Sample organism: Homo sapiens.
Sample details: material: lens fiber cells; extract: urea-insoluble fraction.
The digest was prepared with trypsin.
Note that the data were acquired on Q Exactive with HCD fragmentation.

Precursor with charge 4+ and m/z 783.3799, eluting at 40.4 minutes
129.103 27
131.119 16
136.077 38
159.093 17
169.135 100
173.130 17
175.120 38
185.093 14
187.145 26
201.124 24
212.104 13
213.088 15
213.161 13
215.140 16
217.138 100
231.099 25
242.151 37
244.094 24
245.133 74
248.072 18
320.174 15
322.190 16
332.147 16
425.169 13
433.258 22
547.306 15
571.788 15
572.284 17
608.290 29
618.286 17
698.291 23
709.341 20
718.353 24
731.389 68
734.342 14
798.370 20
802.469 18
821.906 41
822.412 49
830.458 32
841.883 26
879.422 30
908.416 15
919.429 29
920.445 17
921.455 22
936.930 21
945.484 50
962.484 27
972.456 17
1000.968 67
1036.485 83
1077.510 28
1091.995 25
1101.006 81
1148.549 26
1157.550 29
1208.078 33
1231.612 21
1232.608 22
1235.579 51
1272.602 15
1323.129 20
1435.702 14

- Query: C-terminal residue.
  Arginine, R.

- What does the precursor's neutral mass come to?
  Using (m/z − 1.00728) × 4, the mass is 3129.490 Da.

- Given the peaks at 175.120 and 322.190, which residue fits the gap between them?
  The gap is 147.070, which matches phenylalanine (F), residue mass 147.068.

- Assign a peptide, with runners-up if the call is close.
    LMLQTETIQ[Deamidated]AGADDFKERYENEQPFR - 99%

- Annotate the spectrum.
  immonium Y: 136.077
y1+: 175.120
int(TI-CO): 187.145
int(TE-H2O): 213.088
int(TI): 215.140
a2+: 217.138
int(TE): 231.099
int(LQ): 242.151
int(EN): 244.094
b2+: 245.133
int(RY): 320.174
y2+: 322.190
int(TET): 332.147
y4+: 547.306
y18+++: 734.342
y12++: 821.906
y12++ 13C: 822.412
y13++: 879.422
y7+: 919.429
y14++: 936.930
y15++: 972.456
y16++: 1000.968
y17++: 1036.485
y18-H2O++: 1091.995
y18++: 1101.006
y19-H2O++: 1148.549
y19++: 1157.550
y20++: 1208.078
y21++: 1272.602
y22++: 1323.129